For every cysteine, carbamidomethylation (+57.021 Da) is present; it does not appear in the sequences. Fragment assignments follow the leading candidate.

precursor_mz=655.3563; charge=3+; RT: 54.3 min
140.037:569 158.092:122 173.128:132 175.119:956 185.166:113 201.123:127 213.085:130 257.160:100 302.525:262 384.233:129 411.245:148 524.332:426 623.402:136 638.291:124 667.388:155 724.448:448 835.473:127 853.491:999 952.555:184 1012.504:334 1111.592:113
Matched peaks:
y7: 853.49
y1: 175.12
y6: 724.45
y4: 524.33
b9: 1012.50
y8: 952.56
b6: 667.39
y3: 411.25
y5: 623.40
TV-CO internal: 173.13
b3: 384.23
TV internal: 201.12
y7-H2O: 835.47
y1-NH3: 158.09
What it could be: {"VQRPSVCNAVETVLVHR": 0.99}
Molecular formula: C83H142N28O25S
Calculated mass: 1963.0422 Da
Mass error: +2.5 ppm
Explained intensity: 76%
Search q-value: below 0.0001
Measured neutral mass: 1963.047 Da
Order not shown by the fragments: V1-R3, P4-V6, C7-A9, V15-H16

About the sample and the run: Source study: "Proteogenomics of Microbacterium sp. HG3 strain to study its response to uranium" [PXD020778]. Source species: Microbacterium sp. Conditions of this sample: strain: HG3. Digested with trypsin. Instrument used: Q Exactive HF.